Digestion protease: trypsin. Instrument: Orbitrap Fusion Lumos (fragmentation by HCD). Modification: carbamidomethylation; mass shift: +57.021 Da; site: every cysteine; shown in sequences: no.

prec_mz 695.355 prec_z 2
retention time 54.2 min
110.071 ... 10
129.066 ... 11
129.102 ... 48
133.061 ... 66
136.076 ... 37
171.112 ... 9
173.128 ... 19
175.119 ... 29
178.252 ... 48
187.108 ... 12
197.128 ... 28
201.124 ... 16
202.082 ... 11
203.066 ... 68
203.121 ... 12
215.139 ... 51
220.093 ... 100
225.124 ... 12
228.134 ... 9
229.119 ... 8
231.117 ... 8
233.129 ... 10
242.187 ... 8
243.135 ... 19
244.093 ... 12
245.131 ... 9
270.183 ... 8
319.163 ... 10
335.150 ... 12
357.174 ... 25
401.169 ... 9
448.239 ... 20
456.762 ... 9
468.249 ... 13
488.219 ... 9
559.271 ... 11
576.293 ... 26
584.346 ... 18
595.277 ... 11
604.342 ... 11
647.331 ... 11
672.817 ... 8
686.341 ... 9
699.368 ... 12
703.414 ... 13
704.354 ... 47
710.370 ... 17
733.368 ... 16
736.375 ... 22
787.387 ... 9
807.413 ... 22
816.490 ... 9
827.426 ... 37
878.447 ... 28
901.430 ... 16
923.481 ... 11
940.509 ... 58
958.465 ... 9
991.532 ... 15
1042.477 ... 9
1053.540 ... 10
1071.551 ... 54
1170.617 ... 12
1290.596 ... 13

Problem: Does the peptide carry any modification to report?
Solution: No reportable modification.

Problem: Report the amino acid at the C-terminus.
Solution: It is asparagine (N).

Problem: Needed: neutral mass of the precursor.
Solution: 1388.695 Da [(m/z − 1.00728) × 2].

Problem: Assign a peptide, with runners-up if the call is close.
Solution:
1) VKENIDQLMVSN [0.98]

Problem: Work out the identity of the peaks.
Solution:
- y1, 133.061
- y2-18, 202.082
- y2-17, 203.066
- y2, 220.093
- y3, 319.163
- int ENI, 357.174
- int DQLM, 488.219
- b5, 584.346
- b6, 699.368
- b7, 827.426
- b8-17, 923.481
- b8, 940.509
- b9-18, 1053.540
- b9, 1071.551
- b10, 1170.617

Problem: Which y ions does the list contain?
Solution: y1, y2 and y3.

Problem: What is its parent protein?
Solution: Corrinoid/iron-sulfur protein small subunit (acsD, Q07341), residues 310 to 321.

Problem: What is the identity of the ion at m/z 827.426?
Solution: Ion: b7. m/z: 827.426. Corresponds to the first 7 residues (VKENIDQ), charge 1+.